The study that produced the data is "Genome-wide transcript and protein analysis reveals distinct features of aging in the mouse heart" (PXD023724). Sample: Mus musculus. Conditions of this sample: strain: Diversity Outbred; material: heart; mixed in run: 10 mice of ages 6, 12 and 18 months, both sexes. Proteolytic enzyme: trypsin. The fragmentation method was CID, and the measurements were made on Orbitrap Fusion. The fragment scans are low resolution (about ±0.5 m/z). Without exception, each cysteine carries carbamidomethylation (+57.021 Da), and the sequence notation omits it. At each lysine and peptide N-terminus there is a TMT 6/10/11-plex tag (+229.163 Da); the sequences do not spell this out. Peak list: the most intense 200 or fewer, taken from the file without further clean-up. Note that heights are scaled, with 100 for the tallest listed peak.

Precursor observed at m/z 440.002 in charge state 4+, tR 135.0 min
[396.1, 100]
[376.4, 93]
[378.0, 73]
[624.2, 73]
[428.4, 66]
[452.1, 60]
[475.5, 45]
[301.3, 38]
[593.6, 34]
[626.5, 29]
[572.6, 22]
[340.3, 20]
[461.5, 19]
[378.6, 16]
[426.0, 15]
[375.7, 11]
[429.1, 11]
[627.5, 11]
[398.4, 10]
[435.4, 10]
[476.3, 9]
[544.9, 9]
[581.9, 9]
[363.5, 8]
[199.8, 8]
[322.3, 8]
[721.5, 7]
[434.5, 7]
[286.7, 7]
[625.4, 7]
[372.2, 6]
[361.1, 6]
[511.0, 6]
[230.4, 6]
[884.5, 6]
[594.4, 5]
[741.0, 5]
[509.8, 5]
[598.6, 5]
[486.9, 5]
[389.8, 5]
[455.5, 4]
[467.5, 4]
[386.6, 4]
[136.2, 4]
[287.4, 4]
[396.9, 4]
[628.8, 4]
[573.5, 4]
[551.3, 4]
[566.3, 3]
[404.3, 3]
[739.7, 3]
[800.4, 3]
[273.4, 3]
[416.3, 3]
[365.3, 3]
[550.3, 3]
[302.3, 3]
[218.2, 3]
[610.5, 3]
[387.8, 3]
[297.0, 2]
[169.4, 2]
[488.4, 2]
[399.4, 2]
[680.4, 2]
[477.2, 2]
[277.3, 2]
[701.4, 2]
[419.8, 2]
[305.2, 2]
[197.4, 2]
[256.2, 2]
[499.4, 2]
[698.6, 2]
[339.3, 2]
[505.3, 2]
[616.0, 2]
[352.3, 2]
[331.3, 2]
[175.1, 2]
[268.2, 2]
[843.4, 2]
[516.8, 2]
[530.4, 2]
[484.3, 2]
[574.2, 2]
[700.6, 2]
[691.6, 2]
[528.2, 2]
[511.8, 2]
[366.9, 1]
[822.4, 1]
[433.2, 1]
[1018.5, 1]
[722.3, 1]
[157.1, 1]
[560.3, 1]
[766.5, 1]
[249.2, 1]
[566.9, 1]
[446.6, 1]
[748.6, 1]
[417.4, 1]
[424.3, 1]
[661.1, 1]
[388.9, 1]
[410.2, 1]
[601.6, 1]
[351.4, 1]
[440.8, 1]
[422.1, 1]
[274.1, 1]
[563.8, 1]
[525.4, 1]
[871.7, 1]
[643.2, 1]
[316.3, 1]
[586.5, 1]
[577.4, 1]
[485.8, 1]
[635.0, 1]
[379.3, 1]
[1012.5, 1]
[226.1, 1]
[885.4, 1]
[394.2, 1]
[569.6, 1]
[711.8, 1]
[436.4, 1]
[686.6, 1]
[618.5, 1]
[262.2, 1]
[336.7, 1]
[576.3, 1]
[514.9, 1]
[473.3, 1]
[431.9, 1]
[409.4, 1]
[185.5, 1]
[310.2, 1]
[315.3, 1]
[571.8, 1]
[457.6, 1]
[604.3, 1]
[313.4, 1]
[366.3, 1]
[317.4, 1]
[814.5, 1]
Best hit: APLDIPVPDPVK plus a calcium ion in place of two protons (+37.947 Da), site not determined (probable, 90%)
Protein match: Proteasome activator complex subunit 1 (Psme1, P97371)
Protein's organism: Mus musculus
Labelled peaks: y1 (376.4), y9 2+ (624.2), y2 (475.5), b1 (301.3), b9 2+ (593.6), b4 (626.5), y3 (572.6), y6 2+ (461.5), b4 isotope (627.5), b2 (398.4), y2 isotope (476.3), y4 2+ (363.5), b2 2+ (199.8), b5-H2O (721.5), y7 2+ (509.8), y3 isotope (573.5), b5 (739.7), a1 (273.4), b2 isotope (399.4), y10 2+ (680.4), b5-H2O isotope (722.3)